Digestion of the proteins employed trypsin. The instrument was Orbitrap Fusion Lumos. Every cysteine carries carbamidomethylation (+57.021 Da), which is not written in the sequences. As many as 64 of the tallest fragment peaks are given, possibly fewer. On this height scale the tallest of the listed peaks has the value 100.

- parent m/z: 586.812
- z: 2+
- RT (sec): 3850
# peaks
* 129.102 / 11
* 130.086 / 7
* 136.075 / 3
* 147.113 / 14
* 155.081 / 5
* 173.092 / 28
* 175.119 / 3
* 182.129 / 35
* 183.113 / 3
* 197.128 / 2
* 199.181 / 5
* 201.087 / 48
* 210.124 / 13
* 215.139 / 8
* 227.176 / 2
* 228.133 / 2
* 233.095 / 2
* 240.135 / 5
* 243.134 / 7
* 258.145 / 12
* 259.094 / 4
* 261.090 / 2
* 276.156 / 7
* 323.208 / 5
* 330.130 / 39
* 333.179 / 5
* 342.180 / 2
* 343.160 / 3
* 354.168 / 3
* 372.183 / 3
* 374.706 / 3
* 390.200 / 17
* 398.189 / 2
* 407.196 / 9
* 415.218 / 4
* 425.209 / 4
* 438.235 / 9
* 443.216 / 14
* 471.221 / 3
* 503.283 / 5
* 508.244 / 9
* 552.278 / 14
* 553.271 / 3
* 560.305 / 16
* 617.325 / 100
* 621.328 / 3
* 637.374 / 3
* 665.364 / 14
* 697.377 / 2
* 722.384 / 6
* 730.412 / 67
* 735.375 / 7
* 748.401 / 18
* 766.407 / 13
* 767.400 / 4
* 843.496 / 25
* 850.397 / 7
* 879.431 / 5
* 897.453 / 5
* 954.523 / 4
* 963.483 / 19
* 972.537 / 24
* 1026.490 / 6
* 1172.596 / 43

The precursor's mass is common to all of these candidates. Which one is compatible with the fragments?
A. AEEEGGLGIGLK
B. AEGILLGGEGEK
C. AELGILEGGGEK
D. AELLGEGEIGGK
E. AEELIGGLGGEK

Candidate E.

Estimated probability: 0.99
Fragment matches: 147.11 is y1, 276.16 is y2, 333.18 is y3, 390.20 is y4, 503.28 is y5, 560.31 is y6, 617.33 is y7, 730.41 is y8, 843.50 is y9, 972.54 is y10, 201.09 is b2, 330.13 is b3, 443.22 is b4, 129.10 is y1-H2O, 130.09 is y1-NH3, 258.15 is y2-H2O, 954.52 is y10-H2O, 425.21 is b4-H2O, 173.09 is a2, 415.22 is a4, 199.18 is int. LI-CO, 215.14 is int. EL-CO, 227.18 is int. LI, 228.13 is int. IGG, 243.13 is int. EL, 259.09 is int. EE